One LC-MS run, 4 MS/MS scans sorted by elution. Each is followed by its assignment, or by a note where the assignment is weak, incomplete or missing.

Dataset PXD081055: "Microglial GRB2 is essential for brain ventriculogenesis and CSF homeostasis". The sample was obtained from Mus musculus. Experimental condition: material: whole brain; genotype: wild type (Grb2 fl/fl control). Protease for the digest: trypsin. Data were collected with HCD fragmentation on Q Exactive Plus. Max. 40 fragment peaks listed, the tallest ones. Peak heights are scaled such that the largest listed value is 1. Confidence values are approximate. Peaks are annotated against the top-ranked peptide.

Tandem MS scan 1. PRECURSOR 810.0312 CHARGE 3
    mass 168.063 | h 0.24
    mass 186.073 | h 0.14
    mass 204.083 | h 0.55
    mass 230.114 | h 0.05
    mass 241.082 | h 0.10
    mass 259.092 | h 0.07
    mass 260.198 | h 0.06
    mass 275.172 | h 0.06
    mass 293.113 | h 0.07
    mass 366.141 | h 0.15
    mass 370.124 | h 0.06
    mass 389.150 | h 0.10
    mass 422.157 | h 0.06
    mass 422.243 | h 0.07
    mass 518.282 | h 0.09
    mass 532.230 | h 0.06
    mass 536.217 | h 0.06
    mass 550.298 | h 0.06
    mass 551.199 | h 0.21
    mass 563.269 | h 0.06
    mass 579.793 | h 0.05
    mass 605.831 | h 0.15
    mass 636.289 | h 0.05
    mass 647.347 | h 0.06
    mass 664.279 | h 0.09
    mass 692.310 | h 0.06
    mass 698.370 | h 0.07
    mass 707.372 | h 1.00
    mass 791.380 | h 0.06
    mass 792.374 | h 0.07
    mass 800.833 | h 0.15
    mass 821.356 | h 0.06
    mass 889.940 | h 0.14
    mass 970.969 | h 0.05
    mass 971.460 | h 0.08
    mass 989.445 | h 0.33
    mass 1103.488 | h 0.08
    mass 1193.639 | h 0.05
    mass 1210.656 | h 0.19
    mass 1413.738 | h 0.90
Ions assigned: no ion series assigned
Possible identities: unassigned

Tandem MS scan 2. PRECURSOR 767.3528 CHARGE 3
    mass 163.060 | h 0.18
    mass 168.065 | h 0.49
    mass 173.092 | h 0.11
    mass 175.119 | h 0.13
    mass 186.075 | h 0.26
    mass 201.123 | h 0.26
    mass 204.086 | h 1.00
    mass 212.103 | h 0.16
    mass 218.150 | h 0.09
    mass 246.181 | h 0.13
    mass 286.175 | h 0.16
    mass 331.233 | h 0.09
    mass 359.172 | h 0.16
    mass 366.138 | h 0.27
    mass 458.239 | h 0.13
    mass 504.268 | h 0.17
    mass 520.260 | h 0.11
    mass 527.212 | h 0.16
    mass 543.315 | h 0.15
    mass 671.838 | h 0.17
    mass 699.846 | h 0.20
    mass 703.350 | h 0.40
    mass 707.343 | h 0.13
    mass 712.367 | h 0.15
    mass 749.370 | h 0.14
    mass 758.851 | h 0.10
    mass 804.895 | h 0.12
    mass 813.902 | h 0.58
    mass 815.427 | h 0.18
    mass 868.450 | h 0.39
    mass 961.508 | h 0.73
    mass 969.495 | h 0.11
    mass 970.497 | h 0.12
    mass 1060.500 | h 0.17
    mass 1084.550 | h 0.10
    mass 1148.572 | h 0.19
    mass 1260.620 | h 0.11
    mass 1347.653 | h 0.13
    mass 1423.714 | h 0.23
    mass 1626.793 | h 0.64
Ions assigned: no ion series assigned
Possible identities: not identified

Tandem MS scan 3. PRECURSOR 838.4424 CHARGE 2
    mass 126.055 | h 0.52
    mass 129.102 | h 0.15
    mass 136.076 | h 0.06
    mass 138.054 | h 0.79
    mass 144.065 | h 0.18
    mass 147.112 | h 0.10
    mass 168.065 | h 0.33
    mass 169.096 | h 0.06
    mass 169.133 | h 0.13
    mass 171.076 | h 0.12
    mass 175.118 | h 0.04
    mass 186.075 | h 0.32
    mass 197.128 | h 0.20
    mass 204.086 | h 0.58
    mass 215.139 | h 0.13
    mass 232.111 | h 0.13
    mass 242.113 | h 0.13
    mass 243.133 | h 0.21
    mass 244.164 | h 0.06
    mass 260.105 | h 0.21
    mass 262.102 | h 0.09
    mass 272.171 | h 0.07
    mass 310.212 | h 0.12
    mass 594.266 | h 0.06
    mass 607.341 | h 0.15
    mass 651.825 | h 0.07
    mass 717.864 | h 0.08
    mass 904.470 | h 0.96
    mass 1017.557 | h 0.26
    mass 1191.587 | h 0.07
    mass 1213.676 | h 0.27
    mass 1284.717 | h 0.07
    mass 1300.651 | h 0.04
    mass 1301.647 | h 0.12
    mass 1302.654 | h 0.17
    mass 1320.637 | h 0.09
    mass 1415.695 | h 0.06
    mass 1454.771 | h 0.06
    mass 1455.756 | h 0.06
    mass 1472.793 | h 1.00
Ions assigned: no ion series assigned
Possible identities: unassigned

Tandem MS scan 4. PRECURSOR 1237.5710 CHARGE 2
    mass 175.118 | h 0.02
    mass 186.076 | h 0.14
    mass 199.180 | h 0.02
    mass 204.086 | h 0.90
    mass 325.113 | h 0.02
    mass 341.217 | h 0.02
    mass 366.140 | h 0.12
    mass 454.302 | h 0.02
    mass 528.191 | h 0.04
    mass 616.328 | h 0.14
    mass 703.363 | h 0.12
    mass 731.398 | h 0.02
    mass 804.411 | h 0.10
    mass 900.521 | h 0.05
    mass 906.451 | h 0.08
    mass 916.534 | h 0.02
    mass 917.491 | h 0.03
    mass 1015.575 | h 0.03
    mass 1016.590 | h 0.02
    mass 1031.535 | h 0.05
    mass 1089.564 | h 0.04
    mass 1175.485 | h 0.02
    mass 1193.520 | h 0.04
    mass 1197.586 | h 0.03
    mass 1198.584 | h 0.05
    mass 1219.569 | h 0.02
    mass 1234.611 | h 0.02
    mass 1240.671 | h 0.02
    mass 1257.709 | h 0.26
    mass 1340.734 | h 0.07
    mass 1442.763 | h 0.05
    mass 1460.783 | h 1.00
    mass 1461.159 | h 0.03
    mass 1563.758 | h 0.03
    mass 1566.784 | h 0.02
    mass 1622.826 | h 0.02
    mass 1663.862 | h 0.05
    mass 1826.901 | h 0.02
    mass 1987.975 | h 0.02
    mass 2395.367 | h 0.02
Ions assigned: 616.33 y6, 703.36 y7 +S, 804.41 y8 +T, 917.49 y9 +L, 1031.54 y10 +N, 341.22 b3 +LLN, 454.30 b4 +L, 199.18 a2, 186.08 HexNAc-H2O, 204.09 HexNAc, 366.14 HexHexNAc, 528.19 Hex2HexNAc, 1257.71 Y0, 1460.78 Y1, 1663.86 Y2, 1987.98 Y4
Possible identities:
1) LLN(HexNAc2Hex5)LTSPEATAK, probable
Mods: an N-glycan of composition HexNAc2Hex5 on N3
Bonds covered: 5 of 11